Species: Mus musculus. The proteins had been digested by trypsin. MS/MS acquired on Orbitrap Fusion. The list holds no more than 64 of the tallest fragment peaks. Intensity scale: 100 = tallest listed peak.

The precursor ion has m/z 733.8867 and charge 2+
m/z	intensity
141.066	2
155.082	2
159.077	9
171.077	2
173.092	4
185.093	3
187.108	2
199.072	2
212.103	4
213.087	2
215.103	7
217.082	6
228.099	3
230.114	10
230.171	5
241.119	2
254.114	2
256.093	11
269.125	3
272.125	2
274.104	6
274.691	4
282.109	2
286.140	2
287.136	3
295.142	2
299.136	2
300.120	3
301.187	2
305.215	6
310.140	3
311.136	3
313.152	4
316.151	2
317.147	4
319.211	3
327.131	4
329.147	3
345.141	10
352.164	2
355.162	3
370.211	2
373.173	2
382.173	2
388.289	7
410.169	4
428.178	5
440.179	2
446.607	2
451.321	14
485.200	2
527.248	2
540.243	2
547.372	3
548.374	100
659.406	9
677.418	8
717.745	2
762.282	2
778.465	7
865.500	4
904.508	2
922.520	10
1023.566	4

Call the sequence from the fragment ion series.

With a charge of 2+, the precursor at m/z 733.8867 amounts to 1465.759 Da as a neutral molecule.

Reading the y ions from the C-terminus, with water plus a proton (19.018) as the start:
y1 451.321: +432.303 = K(+304.21)
y2 548.374: +97.053 = P
y3 677.418: +129.044 = E
y4 778.465: +101.047 = T
y5 865.500: +87.035 = S
y6 922.520: +57.020 = G
y7 1023.566: +101.046 = T
Final y -> MH+: 443.20 = an unread stretch

From a start of one proton (1.007), the b ions read from the N-terminal end:
b2 215.103: +214.096 = a gap that fits D + V (order open)
b3 316.151: +101.048 = T
b4 373.173: +57.022 = G

Joining the ladders at b 373.173 and y 1023.566: 71.03 = A

The steps fix [gap 214.096]TGATGSTEPK[TMTpro], where a mass stands for residues that they leave open.

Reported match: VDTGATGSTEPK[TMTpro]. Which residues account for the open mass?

- VD: calculated 214.095, observed 214.096
Calculated mass 1465.758 Da; observed 1465.759 Da.

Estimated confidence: secure, 99%
Ions assigned:
  141.07 TG-H2O internal
  155.08 AT-H2O internal
  159.08 TG internal
  173.09 AT internal
  187.11 a2
  199.07 DT-H2O internal
  212.10 TGA-H2O internal
  215.10 b2
  217.08 DT internal
  230.11 TGA internal
  256.09 DTG-H2O internal
  274.10 DTG internal
  287.14 GATG internal
  305.22 whole tag
  316.15 b3
  317.15 ATGS internal
  345.14 DTGA internal
  355.16 b4-H2O
  373.17 b4
  451.32 y1
  527.25 b6-H2O
  548.37 y2
  659.41 y3-H2O
  677.42 y3
  778.47 y4
  865.50 y5
  904.51 y6-H2O
  922.52 y6
  1023.57 y7